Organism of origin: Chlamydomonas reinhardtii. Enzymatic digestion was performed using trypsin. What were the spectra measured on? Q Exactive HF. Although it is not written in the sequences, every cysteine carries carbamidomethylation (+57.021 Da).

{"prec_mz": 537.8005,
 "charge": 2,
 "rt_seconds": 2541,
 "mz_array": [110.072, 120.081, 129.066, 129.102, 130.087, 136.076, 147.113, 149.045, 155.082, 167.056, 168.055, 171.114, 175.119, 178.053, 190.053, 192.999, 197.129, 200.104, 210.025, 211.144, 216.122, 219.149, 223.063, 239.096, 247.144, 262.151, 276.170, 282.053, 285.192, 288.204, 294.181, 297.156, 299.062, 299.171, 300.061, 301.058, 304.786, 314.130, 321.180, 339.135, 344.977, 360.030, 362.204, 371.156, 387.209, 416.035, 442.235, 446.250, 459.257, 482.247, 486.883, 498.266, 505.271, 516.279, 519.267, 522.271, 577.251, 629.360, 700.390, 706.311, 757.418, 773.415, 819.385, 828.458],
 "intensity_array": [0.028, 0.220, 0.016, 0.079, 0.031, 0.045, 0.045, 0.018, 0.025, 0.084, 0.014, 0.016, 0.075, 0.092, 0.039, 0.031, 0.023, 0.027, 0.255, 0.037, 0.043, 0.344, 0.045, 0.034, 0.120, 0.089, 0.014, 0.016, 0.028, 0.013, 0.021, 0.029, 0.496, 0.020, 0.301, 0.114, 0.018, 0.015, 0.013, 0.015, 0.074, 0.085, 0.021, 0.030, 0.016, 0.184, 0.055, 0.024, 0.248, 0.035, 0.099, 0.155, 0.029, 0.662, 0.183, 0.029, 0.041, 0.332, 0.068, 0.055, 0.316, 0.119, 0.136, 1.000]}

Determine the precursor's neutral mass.
1073.586 Da, obtained as 2 × (m/z − 1.00728).

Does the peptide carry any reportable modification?
No, nothing to report.

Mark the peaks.
828.458 is y9, 516.279 is y5, 219.149 is a2, 629.360 is y6, 757.418 is y8, 459.257 is y4, 120.081 is immonium F, 498.266 is y5-H2O, 247.144 is b2, 129.102 is y1-H2O, 442.235 is y4-NH3, 147.113 is y1, 130.087 is y1-NH3, 200.104 is internal-AGA, 155.082 is internal-GP, 362.204 is y3, 299.171 is internal-VAGA, 171.114 is internal-VA, 129.066 is internal-AG

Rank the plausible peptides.
FVAGAIGPTNK
ID confidence: confident

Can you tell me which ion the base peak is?
The ion at m/z 828.458 is y9, corresponding to the last 9 residues (AGAIGPTNK), charge 1+.